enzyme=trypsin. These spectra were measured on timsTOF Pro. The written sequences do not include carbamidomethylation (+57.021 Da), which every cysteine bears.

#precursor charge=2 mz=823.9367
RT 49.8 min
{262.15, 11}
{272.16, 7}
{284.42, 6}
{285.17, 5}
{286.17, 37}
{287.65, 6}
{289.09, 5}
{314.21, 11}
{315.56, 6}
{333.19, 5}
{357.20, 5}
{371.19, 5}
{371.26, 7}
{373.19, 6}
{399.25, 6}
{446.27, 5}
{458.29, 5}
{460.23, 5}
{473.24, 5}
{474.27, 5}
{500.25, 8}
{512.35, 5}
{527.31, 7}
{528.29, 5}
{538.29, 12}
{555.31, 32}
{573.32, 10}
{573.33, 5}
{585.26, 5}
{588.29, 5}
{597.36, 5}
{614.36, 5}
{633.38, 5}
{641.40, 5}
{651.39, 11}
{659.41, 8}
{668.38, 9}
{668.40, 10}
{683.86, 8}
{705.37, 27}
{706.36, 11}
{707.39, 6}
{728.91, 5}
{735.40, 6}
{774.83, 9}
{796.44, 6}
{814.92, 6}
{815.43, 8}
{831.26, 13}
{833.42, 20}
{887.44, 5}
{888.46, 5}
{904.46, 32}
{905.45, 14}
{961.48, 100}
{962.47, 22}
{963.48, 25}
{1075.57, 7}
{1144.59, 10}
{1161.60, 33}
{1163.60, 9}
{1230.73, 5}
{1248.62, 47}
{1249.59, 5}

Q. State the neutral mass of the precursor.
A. The neutral mass is 1645.859 Da, from (m/z − 1.00728) × 2.

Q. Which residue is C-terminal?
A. R (arginine).

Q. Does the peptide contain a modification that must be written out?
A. No, none.

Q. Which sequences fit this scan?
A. TALLSSLGAQCVIASR (confidence 99%)

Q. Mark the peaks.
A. {"262.15": "y2", "333.19": "y3", "446.27": "y4", "705.37": "y6", "833.42": "y7", "904.46": "y8", "961.48": "y9", "1161.60": "y11", "1248.62": "y12", "286.17": "b3", "399.25": "b4", "573.33": "b6", "887.44": "y8-NH3", "1144.59": "y11-NH3", "728.91": "y14-H2O++", "555.31": "b6-H2O", "668.40": "b7-H2O", "796.44": "b9-H2O", "371.26": "a4", "815.43": "parent-NH3++", "272.16": "int IAS", "289.09": "int QC", "314.21": "int LLS", "373.19": "int CVI"}

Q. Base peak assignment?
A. The ion observed at m/z 961.48 is y9. It represents the last 9 residues (GAQCVIASR), charge 1+.